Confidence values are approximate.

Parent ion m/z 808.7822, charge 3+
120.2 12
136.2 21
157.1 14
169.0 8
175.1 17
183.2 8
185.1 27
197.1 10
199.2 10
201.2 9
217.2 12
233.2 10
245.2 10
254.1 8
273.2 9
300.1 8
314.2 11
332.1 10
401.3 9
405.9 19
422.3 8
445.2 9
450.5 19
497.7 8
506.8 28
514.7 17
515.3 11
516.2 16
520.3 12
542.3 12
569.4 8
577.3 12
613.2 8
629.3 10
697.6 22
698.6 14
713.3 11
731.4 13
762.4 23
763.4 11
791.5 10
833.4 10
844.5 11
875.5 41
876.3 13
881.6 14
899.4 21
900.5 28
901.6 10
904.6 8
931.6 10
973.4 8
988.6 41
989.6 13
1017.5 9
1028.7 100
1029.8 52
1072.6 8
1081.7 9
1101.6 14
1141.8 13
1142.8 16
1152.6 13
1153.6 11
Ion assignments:
mz,ion
1028.7,y9
1029.8,y9 iso1
697.6,y6
899.4,b10
1152.6,b13-H2O
731.4,b8
1141.8,y10
120.2,imm(F)
217.2,a2
542.3,b12 2+
844.5,y7
713.3,b8-H2O
1153.6,b13-H2O iso1
931.6,y8
245.2,b2
Candidates:
  M[Oxidation]PGGTPSSPALASILPSFPALLRK, strong
PTMs: oxidation on M1 | Elemental formula: C110H182N28O31S | Calculated mass: 2423.3247 Da | Precursor mass error: +0.0 ppm | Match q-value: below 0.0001 | Source protein: 3-hydroxyacyl-CoA dehydrogenase (MSMEG_5720, A0R465) | Residues: 228-251 | Measured neutral mass: 2423.325 Da

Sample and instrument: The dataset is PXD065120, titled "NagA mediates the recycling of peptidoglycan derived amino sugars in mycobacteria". Sampled organism(s): Mycolicibacterium smegmatis. Recorded for this sample: material: whole cells; medium: Middlebrook 7H9; time: mid-exponential phase (OD600 0.8); genotype: wild type. Digestion: trypsin. The mass spectrometer was Orbitrap Fusion. Fragment tolerance: 0.5 m/z.